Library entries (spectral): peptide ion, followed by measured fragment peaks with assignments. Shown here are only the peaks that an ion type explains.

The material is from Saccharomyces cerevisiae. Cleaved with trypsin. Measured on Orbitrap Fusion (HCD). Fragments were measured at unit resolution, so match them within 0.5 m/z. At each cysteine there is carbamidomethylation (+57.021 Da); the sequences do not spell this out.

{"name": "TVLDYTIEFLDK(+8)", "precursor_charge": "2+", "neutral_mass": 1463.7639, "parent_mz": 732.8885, "mzs": [173.07, 201.09, 1036.47, 1037.49, 873.51, 530.23, 1151.55, 136.05, 772.39, 1152.51, 659.32, 155.05, 270.13, 120.04, 429.16], "intensities": [100, 53, 17, 14, 13, 12, 11, 11, 10, 10, 9, 7, 6, 6, 5], "assignment": ["a2", "b2", "y8", "y8 isotope", "y7", "y4", "y9", "imm(Y)", "y6", "y9 isotope", "y5", "y1", "y2", "imm(F)", "b4"]}
Reliability: 99%